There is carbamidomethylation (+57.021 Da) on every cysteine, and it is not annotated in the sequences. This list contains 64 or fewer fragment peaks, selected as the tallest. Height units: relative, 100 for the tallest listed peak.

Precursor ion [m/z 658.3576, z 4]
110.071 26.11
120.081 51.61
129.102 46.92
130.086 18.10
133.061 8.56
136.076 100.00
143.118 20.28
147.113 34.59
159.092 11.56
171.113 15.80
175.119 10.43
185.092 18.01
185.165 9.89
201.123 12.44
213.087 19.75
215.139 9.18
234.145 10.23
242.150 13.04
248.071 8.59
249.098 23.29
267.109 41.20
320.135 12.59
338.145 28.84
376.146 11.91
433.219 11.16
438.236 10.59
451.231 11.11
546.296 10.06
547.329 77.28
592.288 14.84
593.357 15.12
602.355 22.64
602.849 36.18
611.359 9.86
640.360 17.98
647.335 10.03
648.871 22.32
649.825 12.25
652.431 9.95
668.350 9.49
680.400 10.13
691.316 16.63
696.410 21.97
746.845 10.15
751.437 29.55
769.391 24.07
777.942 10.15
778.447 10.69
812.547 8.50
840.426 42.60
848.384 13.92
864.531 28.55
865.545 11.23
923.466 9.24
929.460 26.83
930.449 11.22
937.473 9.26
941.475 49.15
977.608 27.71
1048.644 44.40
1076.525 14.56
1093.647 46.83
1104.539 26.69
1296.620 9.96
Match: LKDDQTLDFYGIQPGSTVHVLRK (confidence 0.90)
PTMs: none
Chemical formula: C118H188N32O36
Theoretical neutral mass: 2629.3864 Da
Precursor error: +5.7 ppm
Share of listed intensity explained: 43%
Identified fragments:
110.071 26.11 <immonium H>
120.081 51.61 <immonium F>
129.102 46.92 <y1-H2O>
130.086 18.10 <y1-NH3>
133.061 8.56 <?>
136.076 100.00 <immonium Y>
143.118 20.28 <?>
147.113 34.59 <y1>
159.092 11.56 <?>
171.113 15.80 <?>
175.119 10.43 <?>
185.092 18.01 <?>
185.165 9.89 <?>
201.123 12.44 <?>
213.087 19.75 <?>
215.139 9.18 <?>
234.145 10.23 <?>
242.150 13.04 <?>
248.071 8.59 <?>
249.098 23.29 <?>
267.109 41.20 <?>
320.135 12.59 <?>
338.145 28.84 <?>
376.146 11.91 <?>
433.219 11.16 <?>
438.236 10.59 <?>
451.231 11.11 <?>
546.296 10.06 <?>
547.329 77.28 <y10++>
592.288 14.84 <?>
593.357 15.12 <?>
602.355 22.64 <y11-H2O++>
602.849 36.18 <y11-NH3++>
611.359 9.86 <y11++>
640.360 17.98 <?>
647.335 10.03 <?>
648.871 22.32 <?>
649.825 12.25 <?>
652.431 9.95 <y5>
668.350 9.49 <?>
680.400 10.13 <?>
691.316 16.63 <?>
696.410 21.97 <y13++>
746.845 10.15 <?>
751.437 29.55 <?>
769.391 24.07 <b13++>
777.942 10.15 <y14++>
778.447 10.69 <y14++ isotope>
812.547 8.50 <?>
840.426 42.60 <?>
848.384 13.92 <?>
864.531 28.55 <?>
865.545 11.23 <?>
923.466 9.24 <?>
929.460 26.83 <b8>
930.449 11.22 <?>
937.473 9.26 <?>
941.475 49.15 <?>
977.608 27.71 <?>
1048.644 44.40 <?>
1076.525 14.56 <b9>
1093.647 46.83 <y10>
1104.539 26.69 <?>
1296.620 9.96 <b11>

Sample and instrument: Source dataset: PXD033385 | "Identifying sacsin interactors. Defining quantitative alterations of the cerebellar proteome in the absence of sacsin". The study's record names Homo sapiens and Mus musculus. Mouse cerebellum lysed in 8 M urea, in-solution trypsin digestion, label-free nLC-ESI-MS/MS on Orbitrap Exploris 480; sacsin immunoprecipitation eluates from differentiated SH-SY5Y cells analysed on Q Exactive HF. Recorded for this sample: strain: C57BL/6; material: cerebellum; genotype: Sacs knockout; extract: whole tissue lysate (8 M urea); method: Orbitrap Exploris 480. Protease: trypsin. Fragmentation | HCD.